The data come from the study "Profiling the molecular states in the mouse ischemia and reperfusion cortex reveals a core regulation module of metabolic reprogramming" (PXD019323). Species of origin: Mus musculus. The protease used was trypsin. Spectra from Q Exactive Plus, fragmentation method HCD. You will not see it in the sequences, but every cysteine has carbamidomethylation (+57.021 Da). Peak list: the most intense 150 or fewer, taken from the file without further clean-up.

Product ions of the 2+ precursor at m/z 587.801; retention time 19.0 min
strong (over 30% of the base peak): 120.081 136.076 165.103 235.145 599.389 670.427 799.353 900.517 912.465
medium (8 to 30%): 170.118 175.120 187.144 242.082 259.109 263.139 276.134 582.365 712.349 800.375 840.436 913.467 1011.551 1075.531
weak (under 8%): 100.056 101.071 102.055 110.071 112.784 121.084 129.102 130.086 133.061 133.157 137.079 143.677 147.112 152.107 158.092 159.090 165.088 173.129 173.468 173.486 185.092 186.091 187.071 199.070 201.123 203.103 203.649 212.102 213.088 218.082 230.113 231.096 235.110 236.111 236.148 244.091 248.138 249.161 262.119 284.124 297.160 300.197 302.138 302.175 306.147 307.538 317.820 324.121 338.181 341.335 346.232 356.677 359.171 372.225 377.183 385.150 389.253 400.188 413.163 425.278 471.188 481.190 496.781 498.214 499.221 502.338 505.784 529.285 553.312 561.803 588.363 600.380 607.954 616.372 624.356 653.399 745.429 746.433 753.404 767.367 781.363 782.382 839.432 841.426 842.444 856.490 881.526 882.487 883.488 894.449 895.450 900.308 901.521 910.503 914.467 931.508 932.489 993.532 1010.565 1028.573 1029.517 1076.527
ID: VYISK[hydroxyisobutyryl]CYR
Estimated probability: 90%
Alternatives: nothing close
Modifications: hydroxyisobutyrylation on K5; Elemental formula: C53H83N13O15S; Theoretical neutral mass: 1173.5852 Da; Bonds covered: 7 of 7; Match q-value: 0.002; Residues the ladder does not order: none
Peak labels:
mz,ion
136.08,Imm-Y
137.08,Imm-Y isotope
158.09,y1-NH3
175.12,y1
235.15,a2
236.15,a2 isotope
263.14,b2
338.18,y2
356.68,y4^2
400.19,y5^2
481.19,y3-NH3
498.21,y3
499.22,y3 isotope
712.35,y4
781.36,y5-H2O
894.45,y6-H2O
895.45,y6-H2O isotope
912.47,y6
913.47,y6 isotope
914.47,y6 2nd isotope
1075.53,y7
1076.53,y7 isotope